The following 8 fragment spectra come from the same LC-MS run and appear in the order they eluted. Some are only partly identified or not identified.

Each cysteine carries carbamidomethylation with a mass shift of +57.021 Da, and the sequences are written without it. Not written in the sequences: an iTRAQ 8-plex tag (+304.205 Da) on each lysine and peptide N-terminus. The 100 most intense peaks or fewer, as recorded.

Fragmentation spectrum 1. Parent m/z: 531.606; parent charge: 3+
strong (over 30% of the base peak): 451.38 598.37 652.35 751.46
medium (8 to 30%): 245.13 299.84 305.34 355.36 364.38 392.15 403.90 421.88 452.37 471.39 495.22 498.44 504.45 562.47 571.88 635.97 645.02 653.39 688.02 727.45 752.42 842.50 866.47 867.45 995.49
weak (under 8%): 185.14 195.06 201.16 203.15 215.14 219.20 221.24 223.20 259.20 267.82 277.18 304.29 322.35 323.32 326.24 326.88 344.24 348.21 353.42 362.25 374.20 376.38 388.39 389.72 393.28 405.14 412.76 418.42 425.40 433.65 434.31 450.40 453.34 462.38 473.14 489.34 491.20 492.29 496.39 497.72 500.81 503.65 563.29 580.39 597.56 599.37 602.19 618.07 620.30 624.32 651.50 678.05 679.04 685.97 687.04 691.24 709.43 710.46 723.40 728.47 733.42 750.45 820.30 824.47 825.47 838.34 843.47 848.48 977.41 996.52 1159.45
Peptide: W[+31.9898]EVDEM[+15.9949]K
P(correct): 75%
Not ruled out: anything else - 25%
Annotation: y2(2+) 299.84, y3(2+) 364.38, y4(2+) 421.88, y1 451.38, y1 iso1 452.37, y5(2+) 471.39, b5(2+) 498.44, b6(2+) 571.88, y2-18 580.39, y2 598.37, y2 iso1 599.37, b2 652.35, b2 iso1 653.39, y3-18 709.43, a3 723.40, y3 727.45, y3 iso1 728.47, b3-18 733.42, b3 751.46, b3 iso1 752.42, y4-18 824.47, y4-18 iso1 825.47, y4 842.50, y4 iso1 843.47, b4-18 848.48, b4 866.47, b4 iso1 867.45, b5 995.49, b5 iso1 996.52

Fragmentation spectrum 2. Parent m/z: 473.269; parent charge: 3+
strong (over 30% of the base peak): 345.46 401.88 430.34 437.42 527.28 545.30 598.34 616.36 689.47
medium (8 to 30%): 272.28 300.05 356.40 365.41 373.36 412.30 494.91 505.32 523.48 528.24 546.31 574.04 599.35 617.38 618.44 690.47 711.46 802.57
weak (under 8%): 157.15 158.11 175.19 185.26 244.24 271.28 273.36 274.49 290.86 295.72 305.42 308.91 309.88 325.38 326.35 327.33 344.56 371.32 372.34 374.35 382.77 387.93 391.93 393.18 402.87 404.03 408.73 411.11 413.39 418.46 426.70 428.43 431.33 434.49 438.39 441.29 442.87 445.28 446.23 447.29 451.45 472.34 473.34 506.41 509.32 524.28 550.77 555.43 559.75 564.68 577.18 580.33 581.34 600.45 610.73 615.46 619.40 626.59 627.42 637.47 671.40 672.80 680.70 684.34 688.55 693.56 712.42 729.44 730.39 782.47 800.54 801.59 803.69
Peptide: EALALAN[+0.9840]GTPR
P(correct): 99%
Not ruled out: none
Formula: C54[13C]7H104N17[15N]O20
Calculated mass: 1416.7879 Da
Backbone bonds with an ion: 9 of 10
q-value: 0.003
Annotation: y1-18 157.15, y1 175.19, y2 272.28, y6(2+) 308.91, b4(2+) 345.46, y7-18(2+) 356.40, y7(2+) 365.41, y3 373.36, y3 iso1 374.35, b5(2+) 401.88, y4-18 412.30, y4-18 iso1 413.39, y4 430.34, y4 iso1 431.33, b6(2+) 437.42, b7(2+) 494.91, b2 505.32, b2 iso1 506.41, b8(2+) 523.48, y5 545.30, y5 iso1 546.31, b9(2+) 574.04, y6 616.36, y6 iso1 617.38, b3 618.44, b3 iso1 619.40, b4 689.47, b4 iso1 690.47, y7-18 711.46, y7 729.44, y7 iso1 730.39, y8-18 782.47, y8 800.54, b5 802.57, b5 iso1 803.69

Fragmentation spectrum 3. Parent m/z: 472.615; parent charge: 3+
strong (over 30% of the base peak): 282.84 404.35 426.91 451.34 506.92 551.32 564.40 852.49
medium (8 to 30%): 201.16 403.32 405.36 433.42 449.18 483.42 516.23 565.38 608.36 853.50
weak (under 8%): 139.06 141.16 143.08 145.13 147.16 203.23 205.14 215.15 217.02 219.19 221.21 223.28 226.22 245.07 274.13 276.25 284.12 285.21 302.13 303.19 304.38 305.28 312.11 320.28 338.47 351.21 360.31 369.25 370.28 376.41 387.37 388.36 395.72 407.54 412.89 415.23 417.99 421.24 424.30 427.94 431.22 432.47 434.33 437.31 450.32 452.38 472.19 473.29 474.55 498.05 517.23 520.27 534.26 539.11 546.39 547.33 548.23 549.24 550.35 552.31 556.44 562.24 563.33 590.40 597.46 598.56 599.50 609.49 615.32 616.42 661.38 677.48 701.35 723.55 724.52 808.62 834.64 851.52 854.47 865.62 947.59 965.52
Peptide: VFGN[+0.9840]EIK
P(correct): 95%
Not ruled out: none
Formula: C51[13C]14H106N14[15N]2O18
Calculated mass: 1414.8281 Da
Backbone bonds with an ion: 6 of 6
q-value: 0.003
Annotation: y1(2+) 226.22, y2(2+) 282.84, b1 404.35, b1 iso1 405.36, b5(2+) 426.91, y5(2+) 433.42, y1 451.34, y1 iso1 452.38, b6(2+) 483.42, y6(2+) 506.92, b2 551.32, b2 iso1 552.31, y2 564.40, y2 iso1 565.38, b3 608.36, b3 iso1 609.49, b4 723.55, b4 iso1 724.52, b5 852.49, b5 iso1 853.50

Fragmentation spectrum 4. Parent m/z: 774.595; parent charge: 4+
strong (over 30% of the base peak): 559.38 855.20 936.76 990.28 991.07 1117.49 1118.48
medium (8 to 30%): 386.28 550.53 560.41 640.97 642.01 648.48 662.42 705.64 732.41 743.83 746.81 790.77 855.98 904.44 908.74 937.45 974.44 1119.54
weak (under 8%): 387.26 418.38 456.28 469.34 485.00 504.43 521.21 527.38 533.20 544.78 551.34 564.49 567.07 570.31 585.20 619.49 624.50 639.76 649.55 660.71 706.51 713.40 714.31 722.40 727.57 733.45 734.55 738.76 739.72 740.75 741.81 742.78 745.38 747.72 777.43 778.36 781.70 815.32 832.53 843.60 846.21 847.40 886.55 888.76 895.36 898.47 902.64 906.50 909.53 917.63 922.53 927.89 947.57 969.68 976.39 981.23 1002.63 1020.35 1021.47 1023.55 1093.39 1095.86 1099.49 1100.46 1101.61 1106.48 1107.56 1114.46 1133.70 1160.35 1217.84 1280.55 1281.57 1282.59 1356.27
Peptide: no reliable match

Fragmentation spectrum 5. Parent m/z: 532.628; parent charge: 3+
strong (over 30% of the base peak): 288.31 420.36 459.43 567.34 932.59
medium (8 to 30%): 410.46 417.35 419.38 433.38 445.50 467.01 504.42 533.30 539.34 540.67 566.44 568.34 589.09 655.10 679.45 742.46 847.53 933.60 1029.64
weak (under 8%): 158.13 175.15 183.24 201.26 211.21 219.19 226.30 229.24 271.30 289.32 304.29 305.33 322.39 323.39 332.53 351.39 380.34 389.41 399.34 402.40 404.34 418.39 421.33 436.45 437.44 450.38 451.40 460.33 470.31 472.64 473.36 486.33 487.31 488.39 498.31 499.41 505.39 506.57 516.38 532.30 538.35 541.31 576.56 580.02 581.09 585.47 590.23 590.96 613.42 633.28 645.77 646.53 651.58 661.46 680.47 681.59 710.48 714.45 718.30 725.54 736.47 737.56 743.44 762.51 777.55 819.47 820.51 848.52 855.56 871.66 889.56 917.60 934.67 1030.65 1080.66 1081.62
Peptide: DFPLT[-18.0106]GYVELR
P(correct): 90%
Not ruled out: none
Formula: C68[13C]7H114N17[15N]O20
Calculated mass: 1594.8662 Da
Backbone bonds with an ion: 10 of 10
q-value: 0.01
Annotation: y1 175.15, y2-17 271.30, y2 288.31, y7(2+) 410.46, y3 417.35, b1 420.36, b1 iso1 421.33, b6-18(2+) 450.38, b6(2+) 459.43, y8(2+) 467.01, y4-18 498.31, a2 539.34, b7(2+) 540.67, b2 567.34, b2 iso1 568.34, y10(2+) 589.09, b9(2+) 655.10, y5 679.45, y5 iso1 680.47, y6 736.47, y6 iso1 737.56, b4 777.55, y7 819.47, y7 iso1 820.51, b6 917.60, y8 932.59, y8 iso1 933.60, y9 1029.64, y9 iso1 1030.65, b7 1080.66, b7 iso1 1081.62

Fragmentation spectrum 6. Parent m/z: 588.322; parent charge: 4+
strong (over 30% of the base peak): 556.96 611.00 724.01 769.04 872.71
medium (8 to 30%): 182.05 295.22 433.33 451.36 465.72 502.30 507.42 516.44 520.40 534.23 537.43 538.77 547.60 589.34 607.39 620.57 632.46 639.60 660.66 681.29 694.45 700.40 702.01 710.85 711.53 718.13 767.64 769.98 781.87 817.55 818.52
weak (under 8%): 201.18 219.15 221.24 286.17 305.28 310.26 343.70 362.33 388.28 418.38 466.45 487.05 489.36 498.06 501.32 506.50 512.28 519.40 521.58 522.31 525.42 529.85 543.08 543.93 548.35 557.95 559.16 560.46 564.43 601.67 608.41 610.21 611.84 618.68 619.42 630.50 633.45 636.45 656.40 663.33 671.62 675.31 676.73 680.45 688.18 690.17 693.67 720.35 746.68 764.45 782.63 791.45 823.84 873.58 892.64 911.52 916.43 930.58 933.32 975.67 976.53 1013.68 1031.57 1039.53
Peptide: GASSPLITVFTDDKGAY
P(correct): 99%
Not ruled out: none
Formula: C92[13C]14H168N24[15N]2O33
Calculated mass: 2349.2678 Da
Backbone bonds with an ion: 11 of 16
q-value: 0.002
Termini: one end was not made by the enzyme
Annotation: y1 182.05, y3 310.26, b1 362.33, b2 433.33, b3-18 502.30, b8-18(2+) 507.42, b8(2+) 516.44, b3 520.40, b3 iso1 521.58, y7(2+) 537.43, b9-18(2+) 556.96, b4 607.39, b4 iso1 608.41, y8(2+) 611.00, b10(2+) 639.60, y9(2+) 660.66, y10-18(2+) 702.01, y10(2+) 710.85, y11(2+) 767.64, b6 817.55, b6 iso1 818.52, y13(2+) 872.71, b7 930.58, b8 1031.57

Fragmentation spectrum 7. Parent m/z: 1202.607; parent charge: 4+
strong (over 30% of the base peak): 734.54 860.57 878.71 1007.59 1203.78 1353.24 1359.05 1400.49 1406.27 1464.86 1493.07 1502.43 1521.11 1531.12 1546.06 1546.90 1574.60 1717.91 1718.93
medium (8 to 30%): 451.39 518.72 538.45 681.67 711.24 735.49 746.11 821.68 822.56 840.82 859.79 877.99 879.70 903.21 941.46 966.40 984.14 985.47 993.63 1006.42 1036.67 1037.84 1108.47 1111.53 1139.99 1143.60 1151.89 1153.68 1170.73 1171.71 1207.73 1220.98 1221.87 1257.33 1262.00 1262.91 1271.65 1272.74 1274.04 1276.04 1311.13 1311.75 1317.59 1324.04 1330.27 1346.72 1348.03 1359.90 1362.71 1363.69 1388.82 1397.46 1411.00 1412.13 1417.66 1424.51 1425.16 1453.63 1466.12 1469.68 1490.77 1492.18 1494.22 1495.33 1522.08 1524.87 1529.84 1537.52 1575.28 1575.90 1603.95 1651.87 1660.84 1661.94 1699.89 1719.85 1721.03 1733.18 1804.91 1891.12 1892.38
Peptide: no confident match

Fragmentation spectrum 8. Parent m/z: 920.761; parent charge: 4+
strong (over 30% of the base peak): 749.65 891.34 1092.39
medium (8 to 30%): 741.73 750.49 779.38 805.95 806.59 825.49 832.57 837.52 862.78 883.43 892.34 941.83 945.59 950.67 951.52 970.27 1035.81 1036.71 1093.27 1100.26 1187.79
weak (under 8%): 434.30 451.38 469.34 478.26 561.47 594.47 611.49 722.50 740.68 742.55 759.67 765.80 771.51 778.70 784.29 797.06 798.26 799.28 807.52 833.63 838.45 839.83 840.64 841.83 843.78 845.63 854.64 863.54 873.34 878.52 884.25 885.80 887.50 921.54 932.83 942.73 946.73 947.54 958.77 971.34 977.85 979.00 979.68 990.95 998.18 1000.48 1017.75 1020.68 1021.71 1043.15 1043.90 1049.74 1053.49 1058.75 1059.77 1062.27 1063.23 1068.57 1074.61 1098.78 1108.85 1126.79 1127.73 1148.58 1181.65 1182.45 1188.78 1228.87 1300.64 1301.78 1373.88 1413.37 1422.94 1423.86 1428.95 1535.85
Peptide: no peptide assigned

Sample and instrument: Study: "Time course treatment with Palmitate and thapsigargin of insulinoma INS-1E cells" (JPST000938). Biological source: Rattus rattus. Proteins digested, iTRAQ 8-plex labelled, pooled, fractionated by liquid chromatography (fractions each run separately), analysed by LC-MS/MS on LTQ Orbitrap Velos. Conditions of this sample: material: INS-1E insulinoma cells; strain: INS-1E. Digested with trypsin. Acquisition: CID on LTQ Orbitrap Velos. Fragment masses are of low resolution, good to about 0.5 m/z.